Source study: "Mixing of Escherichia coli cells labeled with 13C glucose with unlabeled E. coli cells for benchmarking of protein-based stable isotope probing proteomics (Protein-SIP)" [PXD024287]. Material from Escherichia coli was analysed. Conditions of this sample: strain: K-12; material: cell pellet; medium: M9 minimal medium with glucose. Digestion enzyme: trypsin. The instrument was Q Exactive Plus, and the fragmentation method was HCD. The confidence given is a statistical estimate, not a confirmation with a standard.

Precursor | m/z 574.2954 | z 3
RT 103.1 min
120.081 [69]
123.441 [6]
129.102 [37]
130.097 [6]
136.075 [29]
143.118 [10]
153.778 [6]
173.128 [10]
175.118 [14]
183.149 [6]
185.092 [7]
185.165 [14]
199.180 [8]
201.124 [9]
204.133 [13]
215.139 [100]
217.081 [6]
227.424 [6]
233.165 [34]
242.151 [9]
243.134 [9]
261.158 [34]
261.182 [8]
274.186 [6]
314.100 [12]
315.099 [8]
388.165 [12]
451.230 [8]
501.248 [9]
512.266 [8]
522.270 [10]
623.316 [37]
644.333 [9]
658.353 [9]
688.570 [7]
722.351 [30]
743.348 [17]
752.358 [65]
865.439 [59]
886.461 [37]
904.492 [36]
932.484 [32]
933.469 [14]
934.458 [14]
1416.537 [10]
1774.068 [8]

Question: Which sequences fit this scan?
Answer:
1. MQQLQNIIETAFER, 0.99

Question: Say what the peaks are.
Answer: 175.118: y1 | 451.230: y3 | 522.270: y4 | 623.316: y5 | 752.358: y6 | 865.439: y7 | 388.165: b3 | 501.248: b4 | 743.348: b6 | 658.353: y11-H2O++ | 120.081: Imm-F

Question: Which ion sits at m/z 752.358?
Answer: Ion: y6. m/z: 752.358. Corresponds to the last 6 residues (ETAFER), charge 1+.